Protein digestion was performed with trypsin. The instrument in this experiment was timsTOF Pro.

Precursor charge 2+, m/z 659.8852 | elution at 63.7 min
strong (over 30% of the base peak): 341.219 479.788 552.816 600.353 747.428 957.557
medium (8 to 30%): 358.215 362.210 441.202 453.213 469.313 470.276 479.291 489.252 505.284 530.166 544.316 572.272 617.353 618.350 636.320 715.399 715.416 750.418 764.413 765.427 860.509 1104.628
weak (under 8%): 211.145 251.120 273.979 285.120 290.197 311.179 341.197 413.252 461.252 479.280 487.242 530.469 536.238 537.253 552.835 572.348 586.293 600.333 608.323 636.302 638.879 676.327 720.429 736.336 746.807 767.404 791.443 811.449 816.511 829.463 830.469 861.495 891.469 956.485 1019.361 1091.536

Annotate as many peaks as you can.
341.219 y3 +PPK
469.313 y4 +K
600.353 y5 +M
747.428 y6 +F
860.509 y7 +L
957.557 y8 +P
479.280 y8^2
1104.628 y9 +F
552.816 y9^2
362.210 b3 +TLF
572.348 b5 +PL
211.145 internal-PL
358.215 internal-LFP
489.252 internal-PLFM
505.284 internal-FPLF

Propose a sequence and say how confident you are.
1. TLFPLFMKPPK (prob. 0.99)

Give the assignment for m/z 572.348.
The m/z 572.348 peak is b5, meaning the first 5 residues (TLFPL), charge 1+.

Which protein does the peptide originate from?
Beta-catenin-like protein 1 (OKA104_LOCUS17328, A0A814C5N7, Adineta steineri), residues 392 to 402; number of other genes with the same peptide: 4.